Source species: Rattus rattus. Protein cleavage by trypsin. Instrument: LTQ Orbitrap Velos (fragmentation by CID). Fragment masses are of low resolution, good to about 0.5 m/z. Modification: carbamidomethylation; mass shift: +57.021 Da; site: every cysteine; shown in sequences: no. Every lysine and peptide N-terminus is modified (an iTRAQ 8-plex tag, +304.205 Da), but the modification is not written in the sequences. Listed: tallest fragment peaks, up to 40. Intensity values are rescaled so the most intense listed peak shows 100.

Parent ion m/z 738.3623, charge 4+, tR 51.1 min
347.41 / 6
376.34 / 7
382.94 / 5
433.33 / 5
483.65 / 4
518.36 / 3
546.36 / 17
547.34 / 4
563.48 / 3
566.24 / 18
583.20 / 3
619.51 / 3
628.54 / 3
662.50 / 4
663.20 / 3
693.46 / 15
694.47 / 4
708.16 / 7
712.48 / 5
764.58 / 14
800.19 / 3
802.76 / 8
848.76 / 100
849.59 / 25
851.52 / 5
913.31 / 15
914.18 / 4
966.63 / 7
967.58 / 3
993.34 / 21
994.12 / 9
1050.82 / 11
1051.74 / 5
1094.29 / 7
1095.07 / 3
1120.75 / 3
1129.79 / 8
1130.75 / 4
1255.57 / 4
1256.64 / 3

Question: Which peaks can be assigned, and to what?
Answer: y4 at 518.36, y12++ at 708.16, y14++ +AL at 800.19, y15++ +P at 848.76, y15+++ at 566.24, y16++ +E at 913.31, y17++ +C at 993.34, y18++ +D at 1050.82, y19++ +S at 1094.29, y20++ +A at 1129.79, y21+++ +M(ox) at 802.76, b1 +A at 376.34, b2 +G at 433.33, b3 +I at 546.36, b4 +M(ox) at 693.46, b6 +AS at 851.52, b7 +D at 966.63, b9 +CE at 1255.57, y13++ or b5 at 764.58, b3 iso1 at 547.34, b4 iso1 at 694.47, b7 iso1 at 967.58, b9 iso1 at 1256.64

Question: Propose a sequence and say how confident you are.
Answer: AGIM(ox)ASDCEPALNQAESRNPTLER, high

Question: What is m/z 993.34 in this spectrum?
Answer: The peak at m/z 993.34 comes from y17++, that is, the last 17 residues (CEPALNQAESRNPTLER), charge 2+.

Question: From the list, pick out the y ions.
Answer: y4, y12, y14, y15, y16, y17, y18, y19, y20 and y21.

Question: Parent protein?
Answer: Neurochondrin (Ncdn, O35095, Rattus norvegicus), residues 15 to 38.

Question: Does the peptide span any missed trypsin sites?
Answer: Missed cleavage count: 1; located after R18.